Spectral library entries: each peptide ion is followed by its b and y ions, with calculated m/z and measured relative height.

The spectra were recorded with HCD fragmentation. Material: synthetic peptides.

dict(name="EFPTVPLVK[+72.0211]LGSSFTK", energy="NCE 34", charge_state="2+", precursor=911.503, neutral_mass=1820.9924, mz=[147.1128, 248.1605, 277.1183, 374.1711, 395.2289, 475.2187, 482.2609, 569.2930, 574.2871, 624.8635, 626.3144, 739.3985, 773.4480, 939.5146, 1038.5830, 1151.6670, 1248.7198, 1347.7882, 1448.8359, 1545.8887], intensity=[4, 2, 9, 2, 3, 2, 4, 3, 2, 7, 16, 14, 2, 17, 11, 3, 100, 4, 2, 3], annotation=["y1", "y2", "b2", "b3", "y3", "b4", "y4", "y5", "b5", "y11++", "y6", "y7", "y14++", "y8", "y9", "y10", "y11", "y12", "y13", "y14"])

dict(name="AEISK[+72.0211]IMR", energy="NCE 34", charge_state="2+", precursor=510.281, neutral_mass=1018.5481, mz=[175.1190, 201.0870, 306.1594, 310.1834, 314.1711, 353.6995, 401.2031, 410.2415, 419.2435, 619.3596, 706.3916, 819.4757, 948.5182], intensity=[30, 39, 11, 1, 2, 4, 6, 2, 17, 18, 100, 68, 4], annotation=["y1", "b2", "y2", "y4++", "b3", "y5++", "b4", "y6++", "y3", "y4", "y5", "y6", "y7"])

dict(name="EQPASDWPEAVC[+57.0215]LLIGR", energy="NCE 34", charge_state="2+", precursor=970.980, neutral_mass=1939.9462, mz=[175.1190, 232.1404, 258.1085, 345.2245, 355.1612, 458.3085, 564.3157, 571.3926, 731.4233, 814.3366, 830.4917, 842.4298, 901.5288, 1030.5714, 1127.6241, 1313.7035, 1428.7303, 1515.7625, 1586.7996, 1683.8523], intensity=[11, 10, 10, 7, 1, 5, 3, 2, 9, 2, 7, 3, 14, 8, 100, 26, 10, 15, 5, 12], annotation=["y1", "y2", "b2", "y3", "b3", "y4", "y10++", "y5", "y6", "b7", "y7", "y15++", "y8", "y9", "y10", "y11", "y12", "y13", "y14", "y15"])

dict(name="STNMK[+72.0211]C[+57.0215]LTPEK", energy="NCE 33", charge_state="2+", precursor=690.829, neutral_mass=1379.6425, mz=[147.1128, 189.0870, 276.1554, 303.1299, 373.2082, 434.1704, 474.2558, 587.3399, 617.7758, 634.2865, 747.3705], intensity=[6, 3, 2, 4, 26, 2, 8, 2, 1, 1, 100], annotation=["y1", "b2", "y2", "b3", "y3", "b4", "y4", "y5", "b10++", "b5", "y6"])

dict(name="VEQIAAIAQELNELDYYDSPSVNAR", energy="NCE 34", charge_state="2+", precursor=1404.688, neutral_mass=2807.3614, mz=[175.1190, 229.1183, 246.1561, 357.1768, 360.1990, 470.2609, 541.2980, 546.2994, 612.3351, 643.3522, 725.4192, 730.3842, 796.4564, 845.4112, 1008.4745, 1053.5575, 1171.5378, 1286.5648, 1399.6488, 1528.6914, 1642.7344, 1755.8184, 1884.8610], intensity=[18, 11, 6, 53, 20, 10, 15, 8, 39, 34, 13, 100, 8, 24, 20, 6, 41, 28, 14, 8, 15, 11, 8], annotation=["y1", "b2", "y2", "b3", "y3", "b4", "b5", "y5", "b6", "y6", "b7", "y7", "b8", "y8", "y9", "b10", "y10", "y11", "y12", "y13", "y14", "y15", "y16"])

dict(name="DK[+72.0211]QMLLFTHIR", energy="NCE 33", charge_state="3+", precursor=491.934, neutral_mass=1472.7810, mz=[175.1190, 213.1346, 263.6584, 288.2030, 316.1503, 337.1927, 393.7347, 425.2619, 444.2089, 526.3096, 575.2494, 673.3780, 688.3334, 786.4621, 899.5461, 1030.5867], intensity=[100, 2, 5, 35, 12, 6, 5, 12, 17, 27, 5, 40, 2, 26, 15, 3], annotation=["y1", "y3++", "y4++", "y2", "b2", "y5++", "y6++", "y3", "b3", "y4", "b4", "y5", "b5", "y6", "y7", "y8"])

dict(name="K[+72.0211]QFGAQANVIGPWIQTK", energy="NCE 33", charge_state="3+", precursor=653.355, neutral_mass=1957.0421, mz=[147.1128, 248.1605, 302.6581, 329.1819, 366.6874, 376.2191, 386.7213, 402.2060, 415.2320, 459.2274, 476.2504, 489.3031, 508.7616, 533.2719, 604.3090, 675.3824, 732.3675, 772.4352, 803.4046, 829.4567, 917.4476, 942.5407, 1016.5160, 1041.6091, 1155.6521], intensity=[8, 9, 3, 20, 17, 15, 20, 9, 4, 6, 8, 21, 13, 8, 29, 10, 28, 33, 14, 100, 26, 51, 12, 5, 3], annotation=["y1", "y2", "b5++", "b2", "b6++", "y3", "y6++", "b7++", "y7++", "b8++", "b3", "y4", "b9++", "b4", "b5", "y5", "b6", "y6", "b7", "y7", "b8", "y8", "b9", "y9", "y10"])

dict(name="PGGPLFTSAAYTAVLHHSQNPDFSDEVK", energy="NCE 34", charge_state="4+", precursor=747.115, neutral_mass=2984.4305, mz=[147.1128, 155.0815, 212.1030, 246.1812, 309.1557, 375.2238, 422.2398, 468.7191, 490.2508, 569.3082, 577.2828, 670.3559, 701.8153, 724.3512, 757.3879, 770.3448, 792.4145, 826.8868, 828.4250, 839.3781, 876.4210, 899.4622, 911.9396, 936.4309, 962.4634, 963.4665, 1025.5107, 1043.9951, 1050.4739, 1062.5255, 1079.5137, 1115.0322, 1158.5482, 1178.5323, 1209.0720, 1265.5645, 1282.6062, 1402.6233, 1539.6823, 1652.7664], intensity=[54, 50, 34, 46, 10, 16, 100, 31, 10, 87, 28, 22, 27, 59, 28, 56, 9, 32, 37, 26, 31, 70, 47, 100, 90, 42, 8, 55, 29, 10, 30, 12, 20, 11, 12, 48, 7, 45, 18, 11], annotation=["y1", "b2", "b3", "y2", "b4", "y3", "b5", "y8++", "y4", "b6", "y5", "b7", "y12++", "y6", "b8", "y13++", "b16++", "y14++", "b9", "y7", "y15++", "b10", "y16++", "y8", "y17++", "y27+++", "b20++", "y18++", "y9", "b11", "y19++", "y20++", "y21++", "y10", "y22++", "y11", "y23++", "y12", "y13", "y14"])

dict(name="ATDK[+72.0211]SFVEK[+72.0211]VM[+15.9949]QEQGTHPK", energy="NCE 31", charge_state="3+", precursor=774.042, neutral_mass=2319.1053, mz=[147.1128, 173.0921, 191.1159, 244.1656, 288.1190, 334.1797, 381.2245, 488.2351, 536.2480, 539.2936, 575.2672, 575.7850, 585.7822, 667.3522, 685.8403, 722.3356, 750.3616, 796.3948, 799.8958, 821.4039, 873.4300, 891.4167, 916.9460, 924.4534, 950.4465, 1017.0040, 1071.4888, 1074.5176, 1170.5571, 1249.6311, 1370.6732, 1396.6665, 1499.7158, 1598.7843, 1745.8527], intensity=[35, 47, 1, 100, 8, 8, 24, 17, 27, 36, 11, 2, 6, 35, 15, 5, 12, 31, 21, 10, 16, 1, 40, 34, 8, 11, 34, 8, 18, 1, 13, 1, 5, 3, 1], annotation=["y1", "b2", "y3++", "y2", "b3", "y6++", "y3", "b4", "y9++", "y5", "b5", "b9++", "y10++", "y6", "y11++", "b6", "y12++", "y7", "y13++", "b7", "y14++", "b14++", "y15++", "y8", "b8", "y16++", "y9", "y17++", "y10", "b10", "y11", "b11", "y12", "y13", "y14"])

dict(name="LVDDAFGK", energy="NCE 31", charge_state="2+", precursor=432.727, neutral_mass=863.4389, mz=[147.1128, 204.1343, 213.1598, 326.6505, 328.1867, 351.2027, 422.2398, 443.2137, 514.2507, 537.2667, 652.2937, 718.3406, 751.3621], intensity=[8, 26, 23, 1, 1, 20, 14, 1, 1, 14, 100, 1, 38], annotation=["y1", "y2", "b2", "y6++", "b3", "y3", "y4", "b4", "b5", "y5", "y6", "b7", "y7"])

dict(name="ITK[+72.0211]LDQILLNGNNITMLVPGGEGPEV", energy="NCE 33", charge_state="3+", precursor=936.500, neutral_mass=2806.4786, mz=[215.1390, 247.1288, 322.1867, 344.1816, 386.2160, 401.2031, 415.2551, 528.3392, 587.2672, 643.3661, 741.3414, 755.4172, 771.4247, 840.4098, 862.4831, 884.5088, 953.4938, 997.5928, 1110.6769], intensity=[10, 2, 4, 17, 3, 16, 17, 8, 3, 4, 100, 4, 16, 9, 5, 26, 3, 13, 5], annotation=["b2", "y2", "b5++", "y3", "b6++", "y4", "b3", "b4", "y6", "b5", "y8", "b13++", "b6", "y9", "b15++", "b7", "y10", "b8", "b9"])

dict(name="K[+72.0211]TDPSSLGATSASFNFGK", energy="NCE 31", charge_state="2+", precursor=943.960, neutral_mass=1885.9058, mz=[147.1128, 204.1343, 302.1711, 351.2027, 417.1980, 465.2456, 514.2507, 515.2536, 601.2828, 612.3140, 638.3068, 687.3384, 688.3148, 699.3461, 711.8410, 735.8648, 770.3832, 801.3989, 857.4152, 858.4203, 929.4575, 958.4629, 1029.5000, 1030.5051, 1086.5215, 1188.5742, 1199.6055, 1286.6376, 1373.6696, 1470.7223, 1585.7493, 1683.7860, 1686.7970], intensity=[16, 36, 64, 22, 99, 19, 6, 1, 17, 23, 1, 1, 4, 32, 1, 18, 21, 17, 44, 20, 8, 33, 22, 8, 100, 4, 25, 19, 11, 63, 22, 1, 3], annotation=["y1", "y2", "b2", "y3", "b3", "y4", "b4", "y10++", "b5", "y5", "b13++", "y14++", "b6", "y6", "b14++", "y15++", "y7", "b7", "y8", "b8", "b9", "y9", "y10", "b10", "y11", "b12", "y12", "y13", "y14", "y15", "y16", "b16", "y17"])

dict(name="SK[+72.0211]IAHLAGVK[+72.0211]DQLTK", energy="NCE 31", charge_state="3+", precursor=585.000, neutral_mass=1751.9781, mz=[147.1128, 201.1234, 248.1605, 288.1554, 305.1714, 361.2445, 361.7134, 397.2320, 401.2395, 402.7267, 425.7427, 452.2609, 472.2766, 475.2769, 480.7717, 489.3031, 516.2902, 575.3350, 604.3301, 609.3355, 632.8484, 641.3617, 676.8802, 722.4196, 733.4223, 793.4567, 804.4462, 833.4803, 850.4781, 903.5146, 949.5466, 960.5360, 1031.5731, 1144.6572, 1264.6896, 1281.7162, 1352.7533], intensity=[63, 57, 40, 90, 40, 18, 40, 13, 20, 34, 18, 13, 62, 5, 7, 11, 3, 4, 53, 64, 4, 39, 16, 34, 35, 24, 75, 16, 31, 9, 33, 100, 59, 19, 2, 1, 1], annotation=["y1", "b3++", "y2", "b2", "b5++", "y3", "b6++", "b7++", "b3", "y6++", "b8++", "y7++", "b4", "b9++", "y8++", "y4", "y9++", "b10++", "y5", "b5", "b11++", "y11++", "y12++", "b6", "y13++", "b7", "y6", "y14++", "b8", "y7", "b9", "y8", "y9", "y10", "b11", "y11", "y12"])

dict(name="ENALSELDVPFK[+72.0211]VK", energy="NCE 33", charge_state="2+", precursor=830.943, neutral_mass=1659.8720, mz=[147.1128, 244.0928, 246.1812, 315.1299, 428.2140, 446.2973, 515.2460, 593.3657, 690.4185, 789.4869, 904.5139, 971.4680, 1017.5979, 1146.6405, 1233.6725, 1346.7566, 1417.7937], intensity=[17, 32, 5, 51, 6, 15, 2, 3, 100, 27, 29, 3, 17, 16, 48, 9, 3], annotation=["y1", "b2", "y2", "b3", "b4", "y3", "b5", "y4", "y5", "y6", "y7", "b9", "y8", "y9", "y10", "y11", "y12"])